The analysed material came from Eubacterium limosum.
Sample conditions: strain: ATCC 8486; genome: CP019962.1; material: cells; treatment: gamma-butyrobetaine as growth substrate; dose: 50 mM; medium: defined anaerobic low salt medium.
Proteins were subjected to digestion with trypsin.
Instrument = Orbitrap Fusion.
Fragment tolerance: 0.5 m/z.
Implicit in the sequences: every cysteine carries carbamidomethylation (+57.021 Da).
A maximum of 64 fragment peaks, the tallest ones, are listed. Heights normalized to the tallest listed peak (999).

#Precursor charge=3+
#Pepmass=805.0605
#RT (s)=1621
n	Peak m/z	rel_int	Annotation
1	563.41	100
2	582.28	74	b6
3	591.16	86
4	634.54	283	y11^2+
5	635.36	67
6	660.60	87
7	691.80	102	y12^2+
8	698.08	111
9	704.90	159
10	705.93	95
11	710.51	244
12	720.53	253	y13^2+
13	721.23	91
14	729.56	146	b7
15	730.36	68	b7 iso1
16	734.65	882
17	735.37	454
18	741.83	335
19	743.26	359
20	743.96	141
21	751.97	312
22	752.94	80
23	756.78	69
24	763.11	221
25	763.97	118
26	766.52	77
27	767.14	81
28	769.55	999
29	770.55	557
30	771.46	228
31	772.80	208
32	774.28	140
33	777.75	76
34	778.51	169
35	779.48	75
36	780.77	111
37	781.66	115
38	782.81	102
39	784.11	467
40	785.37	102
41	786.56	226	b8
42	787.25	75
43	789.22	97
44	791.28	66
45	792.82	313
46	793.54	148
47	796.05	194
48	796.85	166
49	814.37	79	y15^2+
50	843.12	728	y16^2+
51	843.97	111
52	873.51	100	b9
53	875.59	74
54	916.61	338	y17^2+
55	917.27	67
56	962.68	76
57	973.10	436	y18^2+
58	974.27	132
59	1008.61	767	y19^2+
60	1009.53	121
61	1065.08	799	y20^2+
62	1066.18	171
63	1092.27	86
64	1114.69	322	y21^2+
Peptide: GQVIALM[+15.9949]GSTGN[+0.9840]STGPHSHFEIR - likely
Measured neutral mass: 2412.160 Da